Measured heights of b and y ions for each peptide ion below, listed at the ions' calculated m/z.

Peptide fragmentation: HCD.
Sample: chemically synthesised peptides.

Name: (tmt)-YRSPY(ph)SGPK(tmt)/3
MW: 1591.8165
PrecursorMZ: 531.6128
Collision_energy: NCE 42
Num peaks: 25
237.168 450 y2++
265.679 80 y3++
275.171 999 b2++
318.687 340 b3++
367.213 60 b4++
376.276 639 y1
393.234 190 b1
473.328 739 y2
479.236 380 y6++
488.728 140 b5++
522.752 30 y7++
530.350 569 y3
549.335 130 b2
560.755 150 b7++
600.802 40 y8++
609.281 60 b8++
617.382 649 y4
636.367 70 b3
860.412 80 y5
957.464 190 y6
976.449 20 b5
1044.496 40 y7
1063.481 10 b6
1120.503 20 b7
1200.598 20 y8

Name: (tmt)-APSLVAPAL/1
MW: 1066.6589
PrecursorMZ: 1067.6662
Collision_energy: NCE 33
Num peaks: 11
300.192 130 y3
301.207 480 b1
371.229 80 y4
398.260 30 b2
485.292 180 b3
598.376 709 b4
697.445 999 b5
767.466 60 y8
768.482 839 b6
865.534 20 b7
936.572 50 b8

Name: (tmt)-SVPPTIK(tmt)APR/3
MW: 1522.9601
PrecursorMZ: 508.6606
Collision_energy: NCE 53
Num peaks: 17
175.119 280 y1
272.172 190 y2
317.202 959 b1
343.209 90 y3
407.279 10 y5++
416.271 999 b2
457.803 10 y6++
506.329 80 y7++
513.323 30 b3
554.856 40 y8++
610.376 20 b4
700.467 30 y4
711.424 40 b5
813.551 10 y5
914.598 20 y6
1011.651 50 y7
1108.704 30 y8

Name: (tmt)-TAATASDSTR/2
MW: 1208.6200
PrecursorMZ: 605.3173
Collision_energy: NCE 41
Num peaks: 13
175.119 709 y1
331.218 260 b1
363.199 999 y3
402.255 220 b2
473.292 210 b3
574.340 350 b4
636.295 70 y6
645.377 200 b5
737.342 70 y7
808.380 80 y8
847.436 410 b7
879.417 250 y9
934.468 90 b8

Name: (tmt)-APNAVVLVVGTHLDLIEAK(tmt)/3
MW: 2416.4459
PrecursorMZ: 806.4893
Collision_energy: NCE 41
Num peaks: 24
301.207 470 b1
376.276 599 y1
398.260 10 b2
447.313 380 y2
512.303 180 b3
576.355 430 y3
583.340 749 b4
584.350 180 y8++
682.409 999 b5
689.440 250 y4
694.417 30 b12++
781.477 879 b6
802.524 200 y5
808.472 70 b14++
894.561 500 b7
917.551 260 y6
993.629 240 b8
1030.635 150 y7
1092.698 60 b9
1149.719 60 b10
1167.693 40 y8
1250.767 40 b11
1268.741 20 y9
1325.763 30 y10

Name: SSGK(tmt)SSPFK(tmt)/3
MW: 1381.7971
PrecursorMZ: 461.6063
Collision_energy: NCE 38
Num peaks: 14
175.071 130 b2
295.179 30 b4++
310.702 210 y3++
376.276 779 y1
523.344 599 y2
576.363 30 y6++
589.351 230 b4
604.874 80 y7++
620.397 999 y3
648.390 60 y8++
676.383 80 b5
707.429 50 y4
763.415 80 b6
794.461 50 y5

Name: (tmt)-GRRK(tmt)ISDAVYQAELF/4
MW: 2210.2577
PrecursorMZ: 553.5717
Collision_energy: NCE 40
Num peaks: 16
166.086 519 y1
279.170 200 y2
424.603 330 b7+++
448.282 140 b8+++
481.305 410 b9+++
535.659 509 b10+++
578.346 999 b11+++
602.025 290 b12+++
636.401 460 b7++
645.039 190 b13+++
671.920 150 b8++
721.454 360 b9++
802.985 290 b10++
867.015 300 b11++
902.533 90 b12++
967.055 80 b13++

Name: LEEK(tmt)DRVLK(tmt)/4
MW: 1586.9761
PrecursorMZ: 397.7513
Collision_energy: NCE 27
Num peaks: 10
243.134 40 b2
372.768 70 y4++
376.276 110 y1
406.276 100 y6+++
430.282 50 y5++
449.290 729 y7+++
489.360 50 y2
492.305 999 y8+++
550.319 10 b7++
588.428 30 y3

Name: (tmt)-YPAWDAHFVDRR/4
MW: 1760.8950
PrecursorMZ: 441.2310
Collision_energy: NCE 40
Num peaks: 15
166.114 70 y2++
175.119 360 y1
277.152 30 y6+++
331.220 120 y2
346.696 70 y5++
393.234 999 b1
415.225 70 y6++
450.744 150 y7++
490.286 140 b2
508.257 70 y8++
545.315 10 y4
561.323 280 b3
601.297 20 y9++
692.384 20 y5
862.430 30 b5

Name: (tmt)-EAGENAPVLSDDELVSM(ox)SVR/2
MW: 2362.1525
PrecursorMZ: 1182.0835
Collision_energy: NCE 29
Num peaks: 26
175.119 240 y1
274.187 80 y2
359.213 420 b1
361.219 70 y3
430.250 200 b2
487.271 110 b3
595.287 120 y5
616.314 330 b4
694.355 50 y6
730.357 470 b5
801.394 999 b6
807.439 80 y7
898.447 60 b7
936.482 190 y8
997.515 260 b8
1051.509 190 y9
1110.599 240 b9
1197.631 50 b10
1253.568 100 y11
1312.658 220 b11
1366.652 110 y12
1427.685 270 b12
1556.728 90 b13
1562.773 260 y14
1669.812 70 b14
1768.880 100 b15

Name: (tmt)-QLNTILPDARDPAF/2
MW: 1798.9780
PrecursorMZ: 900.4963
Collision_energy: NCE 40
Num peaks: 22
166.086 20 y1
237.123 50 y2
334.176 180 y3
358.229 799 b1
449.203 50 y4
471.313 250 b2
585.356 320 b3
605.304 40 y5
676.341 999 y6
686.403 460 b4
733.912 100 b11++
791.368 20 y7
799.488 330 b5
888.421 100 y8
912.572 210 b6
1001.505 60 y9
1114.589 40 y10
1124.651 70 b8
1195.688 10 b9
1215.637 30 y11
1329.680 40 y12
1442.764 50 y13